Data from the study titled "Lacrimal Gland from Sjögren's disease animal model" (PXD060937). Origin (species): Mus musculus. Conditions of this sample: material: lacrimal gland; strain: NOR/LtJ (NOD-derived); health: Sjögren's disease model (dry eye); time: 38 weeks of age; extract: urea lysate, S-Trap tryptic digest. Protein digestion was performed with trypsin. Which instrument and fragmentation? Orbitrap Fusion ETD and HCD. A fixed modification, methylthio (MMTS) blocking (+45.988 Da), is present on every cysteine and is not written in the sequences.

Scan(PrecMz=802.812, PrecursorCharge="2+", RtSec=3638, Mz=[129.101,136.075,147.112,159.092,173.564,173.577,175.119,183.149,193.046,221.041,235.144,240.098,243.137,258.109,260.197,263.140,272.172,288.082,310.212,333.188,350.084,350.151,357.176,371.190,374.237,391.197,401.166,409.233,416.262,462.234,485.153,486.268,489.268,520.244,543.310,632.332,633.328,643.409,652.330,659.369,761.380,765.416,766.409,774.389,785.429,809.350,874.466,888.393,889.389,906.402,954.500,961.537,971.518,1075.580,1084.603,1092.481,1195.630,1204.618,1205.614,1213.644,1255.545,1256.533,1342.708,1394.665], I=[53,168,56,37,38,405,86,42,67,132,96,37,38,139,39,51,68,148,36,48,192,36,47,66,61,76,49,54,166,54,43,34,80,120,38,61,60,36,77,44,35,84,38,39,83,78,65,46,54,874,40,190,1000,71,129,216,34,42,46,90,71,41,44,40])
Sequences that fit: {"CAEYWPSMEEGTR": "secure, 99%"}
PTMs: only the fixed ones
Molecular formula: C67H97N17O23S3
Matched intensity: 32%
Bond coverage: 8 of 12
Measured neutral mass: 1603.609 Da
Ions assigned: 906.402 (y8), 1092.481 (y9), 350.084 (b3), 136.075 (immonium Y), 221.041 (b2), 175.119 (y1), 809.350 (y7), 1255.545 (y10), 193.046 (a2), 462.234 (y4), 889.389 (y8-NH3), 333.188 (y3), 888.393 (y8-H2O), 159.092 (immonium W)
Apparently also in the isolation window: YVQELPLETDGALR (2+), giving 263.140 (b2), 391.197 (b3), 416.262 (y4), 520.244 (b4), 633.328 (b5), 761.380 (y7), 874.466 (y8), 971.518 (y9), 1084.603 (y10), 1213.644 (y11)